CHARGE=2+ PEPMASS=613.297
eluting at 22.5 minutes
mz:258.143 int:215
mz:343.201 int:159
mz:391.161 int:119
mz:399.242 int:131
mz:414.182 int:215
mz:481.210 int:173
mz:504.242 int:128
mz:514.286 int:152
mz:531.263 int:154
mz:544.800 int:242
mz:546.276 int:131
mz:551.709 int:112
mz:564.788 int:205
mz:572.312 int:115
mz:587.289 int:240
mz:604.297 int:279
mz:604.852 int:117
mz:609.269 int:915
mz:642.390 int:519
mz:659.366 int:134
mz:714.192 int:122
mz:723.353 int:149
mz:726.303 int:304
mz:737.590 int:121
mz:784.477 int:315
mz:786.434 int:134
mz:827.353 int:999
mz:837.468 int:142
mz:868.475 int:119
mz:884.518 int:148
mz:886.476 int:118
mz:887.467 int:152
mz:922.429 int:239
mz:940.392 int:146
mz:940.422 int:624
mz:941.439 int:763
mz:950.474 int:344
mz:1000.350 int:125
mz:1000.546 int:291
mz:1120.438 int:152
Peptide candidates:
1. FQDLLPSM(+15.99)MK - 20%
2. FQDLLPSMM(+15.99)K - 20%
3. VWLTGYDESR - 10%
4. something else - 50%
Neutral mass: 1224.579 Da
What each peak is for the leading candidate:
mz:258.143 int:215 ?
mz:343.201 int:159 ?
mz:391.161 int:119 b(3)+
mz:399.242 int:131 ?
mz:414.182 int:215 ?
mz:481.210 int:173 ?
mz:504.242 int:128 b(4)+
mz:514.286 int:152 ?
mz:531.263 int:154 y(9)-NH3++
mz:544.800 int:242 ?
mz:546.276 int:131 ?
mz:551.709 int:112 ?
mz:564.788 int:205 ?
mz:572.312 int:115 ?
mz:587.289 int:240 ?
mz:604.297 int:279 precursor-H2O++
mz:604.852 int:117 ?
mz:609.269 int:915 y(5)+
mz:642.390 int:519 ?
mz:659.366 int:134 ?
mz:714.192 int:122 ?
mz:723.353 int:149 ?
mz:726.303 int:304 ?
mz:737.590 int:121 ?
mz:784.477 int:315 ?
mz:786.434 int:134 ?
mz:827.353 int:999 ?
mz:837.468 int:142 ?
mz:868.475 int:119 ?
mz:884.518 int:148 ?
mz:886.476 int:118 y(8)-CH4SO+
mz:887.467 int:152 ?
mz:922.429 int:239 ?
mz:940.392 int:146 ?
mz:940.422 int:624 ?
mz:941.439 int:763 ?
mz:950.474 int:344 y(8)+
mz:1000.350 int:125 ?
mz:1000.546 int:291 ?
mz:1120.438 int:152 ?

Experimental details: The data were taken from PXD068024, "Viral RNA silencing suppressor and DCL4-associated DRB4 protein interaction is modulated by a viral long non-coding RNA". This sample is of Nicotiana benthamiana origin. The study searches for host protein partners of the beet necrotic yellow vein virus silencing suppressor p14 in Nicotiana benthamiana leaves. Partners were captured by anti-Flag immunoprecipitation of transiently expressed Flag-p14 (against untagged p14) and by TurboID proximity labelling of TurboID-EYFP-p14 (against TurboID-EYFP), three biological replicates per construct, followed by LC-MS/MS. The sample: material: leaf; treatment: TurboID-EYFP-p14 (bait); extract: streptavidin enrichment of biotinylated proteins; dose: 200 µM biotin; time: 40 h post-infiltration plus 6 h biotin; method: timsTOF Pro 2, DDA. Digest: trypsin.